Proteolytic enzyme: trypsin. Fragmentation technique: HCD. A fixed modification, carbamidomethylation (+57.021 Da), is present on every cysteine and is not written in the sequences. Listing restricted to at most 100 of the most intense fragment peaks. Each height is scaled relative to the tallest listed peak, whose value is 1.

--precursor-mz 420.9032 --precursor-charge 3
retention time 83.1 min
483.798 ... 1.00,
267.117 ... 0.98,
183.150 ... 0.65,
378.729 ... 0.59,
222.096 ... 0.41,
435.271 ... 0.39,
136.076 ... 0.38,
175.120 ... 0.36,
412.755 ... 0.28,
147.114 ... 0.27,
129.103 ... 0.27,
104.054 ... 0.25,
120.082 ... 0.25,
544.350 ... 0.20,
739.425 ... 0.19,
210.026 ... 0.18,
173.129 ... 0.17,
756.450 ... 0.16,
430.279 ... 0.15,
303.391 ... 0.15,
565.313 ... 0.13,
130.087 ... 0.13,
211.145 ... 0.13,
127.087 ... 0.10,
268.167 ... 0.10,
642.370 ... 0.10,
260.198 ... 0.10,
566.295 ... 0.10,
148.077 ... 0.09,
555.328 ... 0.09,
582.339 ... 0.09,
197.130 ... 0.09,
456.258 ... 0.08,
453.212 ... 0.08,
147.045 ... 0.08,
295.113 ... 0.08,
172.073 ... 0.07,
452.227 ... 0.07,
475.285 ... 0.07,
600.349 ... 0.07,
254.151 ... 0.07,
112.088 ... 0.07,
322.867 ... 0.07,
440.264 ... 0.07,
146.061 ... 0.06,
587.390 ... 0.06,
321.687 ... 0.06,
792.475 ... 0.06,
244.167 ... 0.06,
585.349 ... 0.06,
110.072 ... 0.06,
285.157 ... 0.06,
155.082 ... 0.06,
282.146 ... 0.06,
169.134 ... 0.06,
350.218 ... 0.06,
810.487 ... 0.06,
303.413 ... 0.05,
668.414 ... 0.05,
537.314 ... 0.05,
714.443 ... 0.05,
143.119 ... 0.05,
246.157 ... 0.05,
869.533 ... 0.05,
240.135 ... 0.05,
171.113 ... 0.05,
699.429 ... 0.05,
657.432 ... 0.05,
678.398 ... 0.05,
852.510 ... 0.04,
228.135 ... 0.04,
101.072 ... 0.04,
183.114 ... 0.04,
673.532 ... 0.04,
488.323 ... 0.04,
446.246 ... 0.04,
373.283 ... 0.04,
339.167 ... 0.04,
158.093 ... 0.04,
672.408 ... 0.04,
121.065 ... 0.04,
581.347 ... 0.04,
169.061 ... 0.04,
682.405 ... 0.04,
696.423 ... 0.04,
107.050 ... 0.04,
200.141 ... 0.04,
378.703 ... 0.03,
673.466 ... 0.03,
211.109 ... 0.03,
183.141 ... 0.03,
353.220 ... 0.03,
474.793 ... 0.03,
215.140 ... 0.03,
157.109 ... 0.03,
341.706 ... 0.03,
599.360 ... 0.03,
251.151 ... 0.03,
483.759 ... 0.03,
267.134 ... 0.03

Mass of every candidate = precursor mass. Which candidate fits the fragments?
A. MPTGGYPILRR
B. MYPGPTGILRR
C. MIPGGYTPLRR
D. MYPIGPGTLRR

D
b and y ion matches: 1 for A, 5 for B, 1 for C and 9 for D.

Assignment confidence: almost certain, 99%
Labelled peaks: y1 +R (175.120), y6 (699.429), y6++ (350.218), y7 +G (756.450), y7++ (378.729), y8 +I (869.533), y8++ (435.271), y9++ +P (483.798), y9+++ (322.867), b2 +MY (295.113), y1-H2O (157.109), y1-NH3 (158.093), y5-NH3 (585.349), y6-NH3 (682.405), y6-NH3++ (341.706), y7-NH3 (739.425), y8-NH3 (852.510), y9-H2O++ (474.793), y9-NH3++ (475.285), a2 (267.117), internal-GP-CO (127.087), internal-IG-CO (143.119), internal-GP (155.082), internal-IG (171.113), internal-PI-CO (183.150), internal-TL-H2O (197.130), internal-PI (211.145), internal-TL (215.140), internal-PIG (268.167), Imm-M (104.054), Imm-R-NH3 (112.088), Imm-Y (136.076)